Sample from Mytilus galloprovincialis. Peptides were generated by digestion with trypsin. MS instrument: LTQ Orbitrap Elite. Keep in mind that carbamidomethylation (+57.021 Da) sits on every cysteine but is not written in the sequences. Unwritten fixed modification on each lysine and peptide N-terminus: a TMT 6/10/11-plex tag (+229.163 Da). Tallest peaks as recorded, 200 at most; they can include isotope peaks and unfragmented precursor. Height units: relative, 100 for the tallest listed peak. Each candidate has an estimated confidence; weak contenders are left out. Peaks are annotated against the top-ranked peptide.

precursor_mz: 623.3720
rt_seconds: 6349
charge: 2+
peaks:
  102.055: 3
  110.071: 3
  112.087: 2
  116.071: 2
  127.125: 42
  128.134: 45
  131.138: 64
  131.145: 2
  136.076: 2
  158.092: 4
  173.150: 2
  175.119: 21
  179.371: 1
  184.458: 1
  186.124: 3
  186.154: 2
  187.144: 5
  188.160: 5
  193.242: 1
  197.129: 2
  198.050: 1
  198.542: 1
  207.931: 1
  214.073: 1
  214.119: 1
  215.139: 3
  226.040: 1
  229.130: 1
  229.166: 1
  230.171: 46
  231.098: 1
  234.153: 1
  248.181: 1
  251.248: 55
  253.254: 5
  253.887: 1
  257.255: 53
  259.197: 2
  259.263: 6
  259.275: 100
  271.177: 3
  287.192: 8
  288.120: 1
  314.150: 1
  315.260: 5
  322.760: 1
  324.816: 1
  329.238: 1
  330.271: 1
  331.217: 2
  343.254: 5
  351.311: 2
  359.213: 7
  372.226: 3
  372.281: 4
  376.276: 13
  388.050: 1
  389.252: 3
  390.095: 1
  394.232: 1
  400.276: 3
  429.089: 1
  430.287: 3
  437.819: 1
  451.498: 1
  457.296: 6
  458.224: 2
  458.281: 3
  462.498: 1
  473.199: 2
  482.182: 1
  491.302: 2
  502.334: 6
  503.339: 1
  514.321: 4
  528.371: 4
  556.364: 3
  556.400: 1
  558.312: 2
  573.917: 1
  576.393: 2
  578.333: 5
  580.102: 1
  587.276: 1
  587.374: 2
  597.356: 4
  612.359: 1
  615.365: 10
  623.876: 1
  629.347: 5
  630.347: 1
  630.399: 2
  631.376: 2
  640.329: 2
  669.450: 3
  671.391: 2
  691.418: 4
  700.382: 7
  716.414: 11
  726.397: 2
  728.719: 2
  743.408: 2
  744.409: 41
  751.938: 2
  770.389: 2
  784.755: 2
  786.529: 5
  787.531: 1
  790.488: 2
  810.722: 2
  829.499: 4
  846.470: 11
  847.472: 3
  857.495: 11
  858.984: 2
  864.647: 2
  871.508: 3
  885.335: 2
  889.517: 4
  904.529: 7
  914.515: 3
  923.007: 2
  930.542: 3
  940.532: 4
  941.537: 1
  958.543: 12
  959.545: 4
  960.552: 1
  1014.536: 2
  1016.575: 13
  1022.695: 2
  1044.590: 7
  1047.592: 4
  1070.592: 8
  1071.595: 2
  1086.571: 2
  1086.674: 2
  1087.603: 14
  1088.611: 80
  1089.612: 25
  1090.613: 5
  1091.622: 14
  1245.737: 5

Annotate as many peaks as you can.
  175.12 y1+
  389.25 y3+
  502.33 y4+
  631.38 y5+
  846.47 y8+
  287.19 b1+
  400.28 b2+
  457.30 b3+
  514.32 b4+
  615.37 b5+
  744.41 b6+
  857.50 b7+
  958.54 b8+
  158.09 y1-NH3+
  271.18 y2-NH3+
  372.23 y3-NH3+
  597.36 b5-H2O+
  726.40 b6-H2O+
  940.53 b8-H2O+
  259.20 a1+
  372.28 a2+
  587.37 a5+
  716.41 a6+
  829.50 a7+
  930.54 a8+
  1245.74 parent+
  288.12 internal GTE
  102.06 Imm-E
  112.09 Imm-R-NH3
  230.17 whole tag
  127.13 reporter
  128.13 reporter
  131.14 reporter
  131.15 reporter
  503.34 y4+ M+1
  847.47 y8+ M+1
  941.54 b8-H2O+ M+1
  959.55 b8+ M+1
  960.55 b8+ M+2

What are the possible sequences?
1) GLGGTEITLR | 99%